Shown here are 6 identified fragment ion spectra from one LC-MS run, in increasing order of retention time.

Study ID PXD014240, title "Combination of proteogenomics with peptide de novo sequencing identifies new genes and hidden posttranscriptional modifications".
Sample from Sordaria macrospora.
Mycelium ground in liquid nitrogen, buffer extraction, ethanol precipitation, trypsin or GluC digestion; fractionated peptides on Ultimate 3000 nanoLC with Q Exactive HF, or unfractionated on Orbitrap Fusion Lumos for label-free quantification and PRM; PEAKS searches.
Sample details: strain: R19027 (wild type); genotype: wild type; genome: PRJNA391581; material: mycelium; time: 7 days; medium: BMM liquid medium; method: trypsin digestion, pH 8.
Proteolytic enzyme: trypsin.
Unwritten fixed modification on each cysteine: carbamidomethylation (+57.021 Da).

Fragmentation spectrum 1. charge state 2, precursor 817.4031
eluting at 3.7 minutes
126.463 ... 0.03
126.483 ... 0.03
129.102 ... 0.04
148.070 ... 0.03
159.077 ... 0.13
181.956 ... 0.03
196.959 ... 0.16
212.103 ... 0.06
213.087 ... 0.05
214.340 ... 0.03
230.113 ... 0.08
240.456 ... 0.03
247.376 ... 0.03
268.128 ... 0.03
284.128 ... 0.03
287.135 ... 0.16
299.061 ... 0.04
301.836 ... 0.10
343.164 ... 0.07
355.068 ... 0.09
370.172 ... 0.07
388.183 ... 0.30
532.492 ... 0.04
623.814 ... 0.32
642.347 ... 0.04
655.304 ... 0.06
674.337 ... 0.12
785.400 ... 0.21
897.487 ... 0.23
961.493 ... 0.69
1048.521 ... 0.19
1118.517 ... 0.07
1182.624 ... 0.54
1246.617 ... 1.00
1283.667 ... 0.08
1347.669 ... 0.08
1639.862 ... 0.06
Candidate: SAQTPTSPGTAAM[Oxidation]NRK
Confidence in the match: fairly high, 90%
Molecular formula: C65H112N22O25S
Theoretical neutral mass: 1632.7890 Da
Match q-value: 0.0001
From protein: Histone deacetylase domain-containing protein (SMACR_07369, A0A8S8ZS87)
Residues whose order the peaks leave open: S1-A2, P5-T6, P8-K16
Ions assigned: 129.102 y1-H2O+, 159.077 b2+, 212.103 internal QT-H2O, 230.113 internal QT, 287.135 b3+, 343.164 internal TSPG, 370.172 b4-H2O+, 388.183 b4+, 623.814 y12++, 655.304 b7-H2O+, 674.337 y13++, 785.400 prec-CH4SO++, 897.487 y9-CH4SO+, 961.493 y9+, 1048.521 y10+, 1182.624 y12-CH4SO+, 1246.617 y12+, 1283.667 y13-CH4SO+, 1347.669 y13+

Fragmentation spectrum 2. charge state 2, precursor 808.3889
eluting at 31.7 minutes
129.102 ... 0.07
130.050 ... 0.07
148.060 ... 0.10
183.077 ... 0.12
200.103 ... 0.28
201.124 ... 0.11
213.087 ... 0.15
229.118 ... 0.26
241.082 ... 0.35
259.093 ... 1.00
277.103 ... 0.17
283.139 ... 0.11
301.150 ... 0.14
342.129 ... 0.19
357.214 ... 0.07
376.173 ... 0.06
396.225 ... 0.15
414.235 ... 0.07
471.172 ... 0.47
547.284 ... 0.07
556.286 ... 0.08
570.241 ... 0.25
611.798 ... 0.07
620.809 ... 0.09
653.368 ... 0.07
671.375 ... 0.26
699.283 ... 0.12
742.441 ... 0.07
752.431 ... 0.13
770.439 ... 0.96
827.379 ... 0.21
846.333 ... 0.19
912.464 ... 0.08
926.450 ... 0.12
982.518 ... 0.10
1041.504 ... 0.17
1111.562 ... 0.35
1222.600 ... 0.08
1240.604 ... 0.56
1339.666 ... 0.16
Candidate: AQTIKEVPDEEVEE
Confidence in the match: high, 99%
Molecular formula: C68H110N16O29
Theoretical neutral mass: 1614.7625 Da
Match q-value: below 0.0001
From protein: Uncharacterized protein (SMACR_01642, A0A8S9A276)
Residues whose order the peaks leave open: A1-Q2, K5-E6, P8-D9
Ions assigned: 130.050 y1-H2O+, 148.060 y1+, 183.077 b2-NH3+, 200.103 b2+, 201.124 internal EV-CO, 213.087 internal PD, 229.118 internal EV, 259.093 y2-H2O+, 277.103 y2+, 283.139 b3-H2O+, 301.150 b3+, 342.129 internal PDE, 357.214 internal KEV, 376.173 y3+, 396.225 b4-H2O+, 414.235 b4+, 471.172 internal PDEE, 547.284 b10-H2O++, 556.286 b10++, 570.241 internal PDEEV, 611.798 b11-H2O++, 620.809 b11++, 653.368 b6-H2O+, 671.375 b6+, 699.283 internal PDEEVE, 742.441 a7+, 752.431 b7-H2O+, 770.439 b7+, 846.333 y7+, 982.518 b9+, 1111.562 b10+, 1222.600 b11-H2O+, 1240.604 b11+, 1339.666 b12+

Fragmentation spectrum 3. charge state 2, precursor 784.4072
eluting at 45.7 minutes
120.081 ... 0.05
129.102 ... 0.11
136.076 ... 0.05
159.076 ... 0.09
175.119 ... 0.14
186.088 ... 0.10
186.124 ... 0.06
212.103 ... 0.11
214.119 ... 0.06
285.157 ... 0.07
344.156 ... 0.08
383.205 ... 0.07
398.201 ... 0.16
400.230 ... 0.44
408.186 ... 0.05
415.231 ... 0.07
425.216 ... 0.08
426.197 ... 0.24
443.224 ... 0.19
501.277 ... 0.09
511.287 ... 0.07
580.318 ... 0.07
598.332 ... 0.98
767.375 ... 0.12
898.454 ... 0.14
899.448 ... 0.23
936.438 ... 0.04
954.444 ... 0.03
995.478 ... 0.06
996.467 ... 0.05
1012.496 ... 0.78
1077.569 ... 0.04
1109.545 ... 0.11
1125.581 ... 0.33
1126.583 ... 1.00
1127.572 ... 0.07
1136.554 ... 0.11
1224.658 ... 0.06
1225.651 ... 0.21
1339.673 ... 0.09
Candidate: GTANVINNWPTPQR
Confidence in the match: fairly high, 90%
Molecular formula: C68H106N22O21
Theoretical neutral mass: 1566.7903 Da
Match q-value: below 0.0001
From protein: Inosine/uridine-preferring nucleoside hydrolase domain-containing protein (SMACR_12583, A0A8S8ZQ08)
Residues whose order the peaks leave open: G1-T2, A3-N4, N8-W9, P12-Q13
Ions assigned: 159.076 b2+, 175.119 y1+, 186.088 internal AN, 186.124 internal NV-CO, 212.103 b3-H2O+, 214.119 internal NV, 285.157 internal ANV, 344.156 b4+, 383.205 y3-NH3+, 400.230 y3+, 415.231 a5+, 425.216 b5-H2O+, 426.197 b5-NH3+, 443.224 b5+, 501.277 y4+, 580.318 y5-H2O+, 598.332 y5+, 767.375 b8-NH3+, 898.454 y7+, 995.478 y8-NH3+, 1012.496 y8+, 1125.581 y9+, 1224.658 y10+

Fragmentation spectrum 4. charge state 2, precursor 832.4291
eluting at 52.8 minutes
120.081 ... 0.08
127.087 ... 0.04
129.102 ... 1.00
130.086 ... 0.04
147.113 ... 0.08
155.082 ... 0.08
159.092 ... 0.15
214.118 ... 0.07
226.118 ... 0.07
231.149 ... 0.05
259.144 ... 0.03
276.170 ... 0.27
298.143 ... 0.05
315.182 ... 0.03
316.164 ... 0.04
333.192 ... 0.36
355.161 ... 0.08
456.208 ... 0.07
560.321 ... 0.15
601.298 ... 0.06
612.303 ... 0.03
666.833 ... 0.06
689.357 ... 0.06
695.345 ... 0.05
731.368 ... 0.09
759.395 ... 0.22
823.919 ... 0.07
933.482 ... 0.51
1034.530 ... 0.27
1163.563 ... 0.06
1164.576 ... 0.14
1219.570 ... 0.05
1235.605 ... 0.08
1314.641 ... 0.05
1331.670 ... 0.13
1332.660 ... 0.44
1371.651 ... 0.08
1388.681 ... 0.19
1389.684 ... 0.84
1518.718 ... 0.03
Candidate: FKGPAETPFEGGIWK
Confidence in the match: high, 99%
Molecular formula: C80H114N18O21
Theoretical neutral mass: 1662.8406 Da
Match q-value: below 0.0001
From protein: UBC core domain-containing protein (SMACR_06996, A0A8S8ZRU0)
Residues whose order the peaks leave open: F1-K2, P4-A5, P8-F9, G11-I13
Ions assigned: 120.081 imm F, 127.087 internal GP-CO, 129.102 y1-H2O+, 130.086 y1-NH3+, 147.113 y1+, 155.082 internal GP, 159.092 imm W, 226.118 internal GPA, 259.144 b2-NH3+, 276.170 b2+, 315.182 b3-H2O+, 316.164 b3-NH3+, 333.192 b3+, 355.161 internal GPAE, 560.321 y5+, 601.298 internal PFEGGI, 689.357 y6+, 731.368 b7+, 823.919 prec-NH3++, 933.482 y8+, 1034.530 y9+, 1163.563 y10+, 1314.641 b13-NH3+, 1331.670 b13+, 1371.651 y13-NH3+, 1388.681 y13+

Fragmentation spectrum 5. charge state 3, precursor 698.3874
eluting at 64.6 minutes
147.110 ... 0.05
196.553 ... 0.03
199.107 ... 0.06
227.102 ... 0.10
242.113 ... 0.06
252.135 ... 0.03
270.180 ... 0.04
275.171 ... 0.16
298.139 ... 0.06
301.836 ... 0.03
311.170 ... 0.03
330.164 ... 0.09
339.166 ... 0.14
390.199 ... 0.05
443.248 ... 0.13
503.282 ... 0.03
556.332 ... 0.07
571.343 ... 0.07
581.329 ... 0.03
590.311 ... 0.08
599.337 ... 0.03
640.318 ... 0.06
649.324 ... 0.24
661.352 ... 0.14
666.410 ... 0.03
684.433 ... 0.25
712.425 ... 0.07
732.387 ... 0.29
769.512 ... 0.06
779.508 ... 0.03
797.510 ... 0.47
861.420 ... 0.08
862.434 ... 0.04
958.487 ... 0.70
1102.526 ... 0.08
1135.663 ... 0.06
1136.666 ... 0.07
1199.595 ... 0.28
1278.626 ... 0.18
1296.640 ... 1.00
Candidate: IKLSELIPPGSPEAASLDGAK
Confidence in the match: high, 99%
Molecular formula: C93H157N23O31
Theoretical neutral mass: 2092.1416 Da
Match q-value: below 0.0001
From protein: Lon protease homolog, mitochondrial (PIM1, A0A8S9A5D7)
Residues whose order the peaks leave open: I1-E5, G10-S11, G19-K21
Ions assigned: 199.107 internal PE-CO, 227.102 internal PE, 242.113 internal PGS, 252.135 internal PPG, 275.171 y3+, 298.139 internal PEA, 330.164 internal LSE, 339.166 internal PPGS, 390.199 y4+, 443.248 internal LSEL, 503.282 y5+, 571.343 b5+, 590.311 y6+, 640.318 y14-NH3++, 661.352 y7+, 666.410 b6-H2O+, 684.433 b6+, 732.387 y8+, 769.512 a7+, 779.508 b7-H2O+, 797.510 b7+, 861.420 y9+, 958.487 y10+, 1102.526 y12+, 1135.663 b11+, 1136.666 b11+ isotope, 1199.595 y13+, 1278.626 y14-H2O+, 1296.640 y14+

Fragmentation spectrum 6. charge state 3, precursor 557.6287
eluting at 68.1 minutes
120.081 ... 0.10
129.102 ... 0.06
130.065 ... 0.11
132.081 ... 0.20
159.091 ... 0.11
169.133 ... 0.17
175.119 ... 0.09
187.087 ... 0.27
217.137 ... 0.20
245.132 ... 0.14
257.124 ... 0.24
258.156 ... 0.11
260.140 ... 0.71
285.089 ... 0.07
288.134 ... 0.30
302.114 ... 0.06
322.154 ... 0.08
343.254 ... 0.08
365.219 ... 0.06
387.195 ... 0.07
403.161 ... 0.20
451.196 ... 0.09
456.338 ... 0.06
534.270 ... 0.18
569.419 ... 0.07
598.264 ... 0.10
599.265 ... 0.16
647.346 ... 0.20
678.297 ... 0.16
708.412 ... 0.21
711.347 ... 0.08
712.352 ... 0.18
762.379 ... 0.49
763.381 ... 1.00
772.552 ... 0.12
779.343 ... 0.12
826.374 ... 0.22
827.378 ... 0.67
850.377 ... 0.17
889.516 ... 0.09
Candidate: LMVPPGLLATGTDEEK
Confidence in the match: fairly high, 90%
Molecular formula: C73H123N17O25S
Theoretical neutral mass: 1669.8597 Da
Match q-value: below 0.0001
From protein: Curved DNA-binding protein (SMACR_01860, A0A8S8ZYR5)
Residues whose order the peaks leave open: L1-M2, V3-L7, G11-K16
Ions assigned: 129.102 y1-H2O+, 217.137 a2+, 245.132 b2+, 678.297 y6+, 708.412 b7+, 779.343 y7+, 850.377 y8+
Likely also present: TWDLFEM[Oxidation]R (2+, m/z 557.26): 175.119 y1+, 288.134 b2+, 322.154 y2+, 403.161 b3+, 451.196 y3+, 598.264 y4+, 711.347 y5+, 826.374 y6+